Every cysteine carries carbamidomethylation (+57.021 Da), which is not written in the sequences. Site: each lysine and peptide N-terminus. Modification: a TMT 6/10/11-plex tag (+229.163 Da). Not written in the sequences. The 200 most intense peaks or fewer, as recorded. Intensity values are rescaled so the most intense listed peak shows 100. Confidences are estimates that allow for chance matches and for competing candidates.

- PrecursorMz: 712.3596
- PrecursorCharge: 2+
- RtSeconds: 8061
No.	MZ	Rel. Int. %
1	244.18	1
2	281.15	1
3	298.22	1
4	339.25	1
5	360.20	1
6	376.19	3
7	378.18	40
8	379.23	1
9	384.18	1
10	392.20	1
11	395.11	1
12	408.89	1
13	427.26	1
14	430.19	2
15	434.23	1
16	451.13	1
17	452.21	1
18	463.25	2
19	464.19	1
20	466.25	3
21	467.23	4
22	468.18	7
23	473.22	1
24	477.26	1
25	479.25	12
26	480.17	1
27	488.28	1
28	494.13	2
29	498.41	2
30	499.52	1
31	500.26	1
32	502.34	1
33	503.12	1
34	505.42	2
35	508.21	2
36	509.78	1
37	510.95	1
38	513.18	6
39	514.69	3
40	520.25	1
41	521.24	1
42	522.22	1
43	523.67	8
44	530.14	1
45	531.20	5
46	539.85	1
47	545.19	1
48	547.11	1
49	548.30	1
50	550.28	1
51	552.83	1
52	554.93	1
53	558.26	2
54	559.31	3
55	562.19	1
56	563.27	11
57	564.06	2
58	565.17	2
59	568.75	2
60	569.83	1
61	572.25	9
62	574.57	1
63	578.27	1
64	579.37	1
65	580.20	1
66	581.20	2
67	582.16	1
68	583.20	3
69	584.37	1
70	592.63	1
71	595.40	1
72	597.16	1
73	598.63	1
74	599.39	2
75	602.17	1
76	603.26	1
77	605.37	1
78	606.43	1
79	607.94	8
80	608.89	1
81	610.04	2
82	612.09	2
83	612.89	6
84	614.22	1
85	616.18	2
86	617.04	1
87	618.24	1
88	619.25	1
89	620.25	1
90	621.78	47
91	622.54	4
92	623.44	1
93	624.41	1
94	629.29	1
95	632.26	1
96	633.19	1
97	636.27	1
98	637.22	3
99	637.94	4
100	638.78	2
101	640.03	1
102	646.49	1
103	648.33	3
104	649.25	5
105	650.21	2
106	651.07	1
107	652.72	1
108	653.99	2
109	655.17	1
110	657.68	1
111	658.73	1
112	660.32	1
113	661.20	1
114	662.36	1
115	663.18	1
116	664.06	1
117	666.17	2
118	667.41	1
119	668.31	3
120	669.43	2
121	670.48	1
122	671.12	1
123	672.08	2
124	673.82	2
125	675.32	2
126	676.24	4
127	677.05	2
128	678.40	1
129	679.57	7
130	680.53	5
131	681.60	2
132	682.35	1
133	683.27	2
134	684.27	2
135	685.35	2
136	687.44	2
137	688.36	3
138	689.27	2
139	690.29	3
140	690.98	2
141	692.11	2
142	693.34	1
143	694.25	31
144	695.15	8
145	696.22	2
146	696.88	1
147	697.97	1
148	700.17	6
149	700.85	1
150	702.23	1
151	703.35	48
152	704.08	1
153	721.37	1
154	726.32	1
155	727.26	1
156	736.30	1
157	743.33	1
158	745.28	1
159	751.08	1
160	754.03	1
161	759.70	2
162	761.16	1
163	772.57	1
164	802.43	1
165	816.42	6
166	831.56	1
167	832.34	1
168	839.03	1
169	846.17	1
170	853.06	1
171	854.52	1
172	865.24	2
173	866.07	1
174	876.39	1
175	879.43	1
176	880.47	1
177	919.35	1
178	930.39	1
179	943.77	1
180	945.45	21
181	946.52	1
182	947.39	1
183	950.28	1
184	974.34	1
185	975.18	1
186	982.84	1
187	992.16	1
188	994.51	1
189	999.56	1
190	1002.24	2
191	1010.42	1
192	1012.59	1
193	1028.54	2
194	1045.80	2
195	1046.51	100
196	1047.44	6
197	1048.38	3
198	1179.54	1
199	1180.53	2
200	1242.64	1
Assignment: TVEEGAETPVY
Estimated confidence: confident
PTMs: only the fixed ones
Mass error: -2.4 ppm
Bonds covered: 5 of 10
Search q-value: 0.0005
Source protein: Carbonyl reductase [NADPH] 3 (Cbr3, B2GV72)
Organism: Rattus norvegicus
Specificity: one end was not made by the enzyme
Residues the ladder does not order: T1-E3, G5-A6, P9-Y11
Fragment ions: 378.18 y3; 479.25 y4; 559.31 b3; 688.36 b4; 816.42 b6; 945.45 b7; 1046.51 b8; 1028.54 b8-18; 703.35 parent-18(2+); 379.23 y3 M+1; 480.17 y4 M+1; 946.52 b7 M+1; 1047.44 b8 M+1

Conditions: Sample: Rattus norvegicus. Conditions of this sample: strain: Han Wistar (RjHan:WI); time: 12 weeks on diet; diet: CDAA and CSAA animals mixed in one TMT plex. Protease used: trypsin. Instrument: Orbitrap Fusion Lumos; fragmentation: CID. Low-resolution MS/MS; allow 0.5 m/z on fragment masses.